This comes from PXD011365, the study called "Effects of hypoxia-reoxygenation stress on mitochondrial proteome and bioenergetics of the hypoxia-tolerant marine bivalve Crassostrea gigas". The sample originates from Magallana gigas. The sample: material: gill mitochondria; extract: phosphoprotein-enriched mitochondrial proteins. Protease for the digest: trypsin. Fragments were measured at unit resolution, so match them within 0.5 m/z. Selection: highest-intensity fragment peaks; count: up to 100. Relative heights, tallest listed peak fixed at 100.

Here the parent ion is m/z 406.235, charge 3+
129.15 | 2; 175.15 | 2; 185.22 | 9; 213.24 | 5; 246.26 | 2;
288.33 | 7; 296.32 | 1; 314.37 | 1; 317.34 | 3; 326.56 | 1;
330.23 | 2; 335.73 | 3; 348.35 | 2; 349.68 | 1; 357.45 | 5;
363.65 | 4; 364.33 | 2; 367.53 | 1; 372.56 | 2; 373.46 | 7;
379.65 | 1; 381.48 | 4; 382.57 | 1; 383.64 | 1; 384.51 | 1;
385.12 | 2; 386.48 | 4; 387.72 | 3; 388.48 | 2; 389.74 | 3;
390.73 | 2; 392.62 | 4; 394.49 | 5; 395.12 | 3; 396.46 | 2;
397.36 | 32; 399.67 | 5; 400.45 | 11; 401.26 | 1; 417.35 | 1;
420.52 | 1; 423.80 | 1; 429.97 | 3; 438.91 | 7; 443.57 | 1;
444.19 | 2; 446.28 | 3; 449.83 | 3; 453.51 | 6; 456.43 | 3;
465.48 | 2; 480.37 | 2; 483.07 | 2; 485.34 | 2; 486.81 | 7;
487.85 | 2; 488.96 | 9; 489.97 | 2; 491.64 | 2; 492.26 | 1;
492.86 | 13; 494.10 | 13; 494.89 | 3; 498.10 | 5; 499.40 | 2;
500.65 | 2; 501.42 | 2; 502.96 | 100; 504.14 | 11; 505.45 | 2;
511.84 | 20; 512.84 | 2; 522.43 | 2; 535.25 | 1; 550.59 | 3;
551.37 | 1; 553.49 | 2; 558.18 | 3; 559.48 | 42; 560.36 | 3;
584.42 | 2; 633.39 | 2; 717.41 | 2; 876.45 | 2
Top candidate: VLKDKESELR, probability 0.99
PTMs: none | Theoretical neutral mass: 1215.6823 Da | Matched intensity: 41% | Backbone bonds with an ion: 8 of 9 | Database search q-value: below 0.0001 | Observed mass: 1215.683 Da | Order not fixed by the main ion series: S7-E8
Identified fragments:
502.96 y8^2
559.48 y9^2
185.22 a2
438.91 y7^2
288.33 y2
357.45 b6^2
213.24 b2
381.48 y6^2
317.34 y5^2
175.15 y1